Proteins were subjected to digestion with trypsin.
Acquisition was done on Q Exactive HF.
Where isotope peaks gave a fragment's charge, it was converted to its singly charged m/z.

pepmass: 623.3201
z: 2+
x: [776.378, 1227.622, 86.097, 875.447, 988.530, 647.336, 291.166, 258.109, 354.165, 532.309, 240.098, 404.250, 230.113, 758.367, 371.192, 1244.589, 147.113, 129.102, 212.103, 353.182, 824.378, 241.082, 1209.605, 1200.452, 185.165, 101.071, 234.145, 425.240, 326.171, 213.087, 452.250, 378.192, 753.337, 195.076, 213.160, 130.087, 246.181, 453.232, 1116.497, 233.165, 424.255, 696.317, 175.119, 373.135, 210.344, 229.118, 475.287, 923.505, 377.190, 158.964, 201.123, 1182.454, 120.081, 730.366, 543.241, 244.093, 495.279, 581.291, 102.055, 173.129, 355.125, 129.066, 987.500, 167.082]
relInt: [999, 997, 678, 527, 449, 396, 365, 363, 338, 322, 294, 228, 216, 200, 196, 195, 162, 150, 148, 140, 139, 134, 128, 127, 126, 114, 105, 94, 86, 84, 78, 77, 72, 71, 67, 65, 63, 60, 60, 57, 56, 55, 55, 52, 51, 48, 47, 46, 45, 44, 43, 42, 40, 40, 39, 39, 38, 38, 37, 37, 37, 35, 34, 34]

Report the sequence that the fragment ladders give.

From precursor m/z 623.3201 and charge 2+, the neutral mass comes to 1244.626 Da.

From a start of water plus a proton (19.018), the y ions read from the C-terminal end:
y1 147.113: +128.095 = K
y2 234.145: +87.032 = S
y3 291.166: +57.021 = G
y4 404.250: +113.084 = L/I
y5 475.287: +71.037 = A
y6 532.309: +57.022 = G
y7 647.336: +115.027 = D
y8 776.378: +129.042 = E
y9 875.447: +99.069 = V
y10 988.530: +113.083 = L/I
Remainder from the last y ion to MH+: 257.10 = maybe A + W, or E + Q; order not shown

The b series is read from the N-terminus and starts from a proton (1.007):
b2 258.109: +257.102 = maybe A + W, or E + Q; order not shown
b3 371.192: +113.083 = L/I

From these steps alone: {257.102}LVEDGALGSK. L is written for L/I.

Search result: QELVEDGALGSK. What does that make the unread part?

QE weighs 257.101, for the gap of 257.102.
The whole peptide comes to 1244.625 Da, against 1244.626 measured.

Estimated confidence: 0.99
Matched peaks: 86.10 = immonium L/I; 101.07 = a1+; 102.06 = immonium E; 129.07 = internal GA; 129.10 = y1-H2O+; 130.09 = y1-NH3+; 147.11 = y1+; 185.17 = internal LV-CO; 201.12 = internal VE-CO; 213.16 = internal LV; 229.12 = internal VE; 230.11 = a2+; 234.15 = y2+; 240.10 = b2-H2O+; 241.08 = b2-NH3+; 244.09 = internal DGA; 258.11 = b2+; 291.17 = y3+; 353.18 = b3-H2O+; 354.17 = b3-NH3+; 371.19 = b3+; 373.14 = internal EDGA; 404.25 = y4+; 452.25 = b4-H2O+; 453.23 = b4-NH3+; 475.29 = y5+; 532.31 = y6+; 581.29 = b5-H2O+; 647.34 = y7+; 696.32 = b6-H2O+; 753.34 = b7-H2O+; 758.37 = y8-H2O+; 776.38 = y8+; 824.38 = b8-H2O+; 875.45 = y9+; 988.53 = y10+